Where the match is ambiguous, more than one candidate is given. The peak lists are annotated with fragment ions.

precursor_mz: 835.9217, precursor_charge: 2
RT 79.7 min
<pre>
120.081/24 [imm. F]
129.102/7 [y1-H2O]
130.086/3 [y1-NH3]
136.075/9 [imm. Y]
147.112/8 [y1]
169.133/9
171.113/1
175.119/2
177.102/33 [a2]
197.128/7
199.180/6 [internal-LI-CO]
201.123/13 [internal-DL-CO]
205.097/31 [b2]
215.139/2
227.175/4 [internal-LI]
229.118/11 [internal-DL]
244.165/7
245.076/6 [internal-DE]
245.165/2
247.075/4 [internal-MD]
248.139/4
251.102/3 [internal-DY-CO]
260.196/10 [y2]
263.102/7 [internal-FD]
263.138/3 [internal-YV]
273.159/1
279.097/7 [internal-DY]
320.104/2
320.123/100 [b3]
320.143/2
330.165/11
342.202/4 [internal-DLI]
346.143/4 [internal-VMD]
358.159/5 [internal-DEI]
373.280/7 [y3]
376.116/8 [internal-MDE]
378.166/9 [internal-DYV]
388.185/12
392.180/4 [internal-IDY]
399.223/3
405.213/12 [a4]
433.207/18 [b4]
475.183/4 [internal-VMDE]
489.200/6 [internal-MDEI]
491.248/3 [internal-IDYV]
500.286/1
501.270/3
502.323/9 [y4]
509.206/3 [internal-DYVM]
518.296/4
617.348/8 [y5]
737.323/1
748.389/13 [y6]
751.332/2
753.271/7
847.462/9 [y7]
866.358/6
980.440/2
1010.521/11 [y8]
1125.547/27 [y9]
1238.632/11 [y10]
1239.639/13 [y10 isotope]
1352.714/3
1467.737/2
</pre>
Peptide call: GFDLIDYVMDEILK, probability 0.99
Molecular formula: C77H119N15O24S; Calculated monoisotopic mass: 1669.8273 Da; Mass error: +0.9 ppm; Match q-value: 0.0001; Taxon: Acetivibrio thermocellus; Order not shown by the fragments: G1-F2

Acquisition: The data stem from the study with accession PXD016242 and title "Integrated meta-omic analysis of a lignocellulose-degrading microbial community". Sample conditions: organism: SEM1b microbial consortium (Ruminiclostridium thermocellum, Coprothermobacter proteolyticus, Methanothermobacter thermautotrophicus and others); material: cells from culture; medium: spruce cellulose medium; time: 18 h. Proteins were digested with trypsin. Note that the data were acquired on Q Exactive with HCD fragmentation.